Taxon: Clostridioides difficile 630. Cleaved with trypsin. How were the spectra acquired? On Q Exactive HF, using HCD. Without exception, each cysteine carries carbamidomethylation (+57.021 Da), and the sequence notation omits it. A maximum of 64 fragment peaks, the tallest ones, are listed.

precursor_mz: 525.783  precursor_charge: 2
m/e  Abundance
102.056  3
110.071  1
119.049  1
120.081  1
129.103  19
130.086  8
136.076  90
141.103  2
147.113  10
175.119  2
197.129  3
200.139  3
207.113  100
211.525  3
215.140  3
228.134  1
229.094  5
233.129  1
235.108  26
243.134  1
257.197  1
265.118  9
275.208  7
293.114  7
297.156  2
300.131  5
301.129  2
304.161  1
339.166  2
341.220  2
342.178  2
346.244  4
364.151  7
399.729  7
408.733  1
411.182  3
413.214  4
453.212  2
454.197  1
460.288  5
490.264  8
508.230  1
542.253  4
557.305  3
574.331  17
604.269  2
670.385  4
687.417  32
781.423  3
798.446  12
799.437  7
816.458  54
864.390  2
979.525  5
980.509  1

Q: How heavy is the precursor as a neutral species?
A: The value is 1049.551 Da, the product of (m/z − 1.00728) and 2.

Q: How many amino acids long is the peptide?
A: The peptide has 9 residues.

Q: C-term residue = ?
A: It is lysine (K).

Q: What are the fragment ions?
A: 147.113 is y1 +K | 275.208 is y2 +K | 346.244 is y3 +A | 460.288 is y4 +N | 574.331 is y5 +N | 687.417 is y6 +L | 816.458 is y7 +E | 408.733 is y7++ | 979.525 is y8 +Y | 490.264 is y8++ | 235.108 is b2 +AY | 364.151 is b3 +E | 129.103 is y1-H2O | 130.086 is y1-NH3 | 257.197 is y2-H2O | 557.305 is y5-NH3 | 670.385 is y6-NH3 | 798.446 is y7-H2O | 799.437 is y7-NH3 | 399.729 is y7-H2O++ | 207.113 is a2 | 200.139 is int(AK) | 215.140 is int(EL-CO) | 228.134 is int(LN) | 229.094 is int(NN) | 243.134 is int(EL) | 265.118 is int(YE-CO) | 293.114 is int(YE) | 300.131 is int(NNA) | 342.178 is int(LNN) | 413.214 is int(LNNA) | 102.056 is imm. E | 136.076 is imm. Y

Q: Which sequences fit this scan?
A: AYELNNAKK - 99%

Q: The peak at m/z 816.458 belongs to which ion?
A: m/z 816.458 is y7: the last 7 residues (ELNNAKK), charge 1+.

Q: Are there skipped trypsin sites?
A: 1 in total, after K8.

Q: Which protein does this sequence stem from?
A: Stage V sporulation protein D (Sporulation-specific penicillin-binding protein) (spoVD, Q182Z0), residues 235 to 243.

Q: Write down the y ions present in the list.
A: y1, y2, y3, y4, y5, y6, y7 and y8.